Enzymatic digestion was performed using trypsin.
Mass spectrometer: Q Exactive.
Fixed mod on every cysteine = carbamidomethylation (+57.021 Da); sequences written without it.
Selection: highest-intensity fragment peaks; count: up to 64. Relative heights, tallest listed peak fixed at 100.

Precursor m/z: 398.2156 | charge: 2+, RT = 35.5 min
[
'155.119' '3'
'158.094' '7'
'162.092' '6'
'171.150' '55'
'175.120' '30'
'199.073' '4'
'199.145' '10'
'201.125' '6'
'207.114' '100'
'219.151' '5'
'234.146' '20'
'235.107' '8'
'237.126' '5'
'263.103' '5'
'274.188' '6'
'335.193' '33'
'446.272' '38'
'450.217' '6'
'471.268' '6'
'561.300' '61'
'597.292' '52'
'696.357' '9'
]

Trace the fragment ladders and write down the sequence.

The precursor appears at m/z 398.2156 with charge 2+; its neutral mass is 794.417 Da.

y ladder, starting at 19.018 for water plus a proton, read from the C-terminus:
y2 234.146: +215.128 = a gap that may be K + S (this step gives no order)
y3 335.193: +101.047 = T
y4 450.217: +115.024 = D
y5 597.292: +147.075 = F
y6 696.357: +99.065 = V
What remains between the final y ion and the whole peptide (MH+)? 99.07 = V

Partial sequence: VVFDT{215.128}.

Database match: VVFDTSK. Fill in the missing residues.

215.128 Da is SK, whose residues add up to 215.127.
Its calculated mass is 794.417 Da, and the precursor gives 794.417.

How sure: almost certain
Fragment annotation: 171.150 -> a2, 199.145 -> b2, 234.146 -> y2, 335.193 -> y3, 450.217 -> y4, 597.292 -> y5, 696.357 -> y6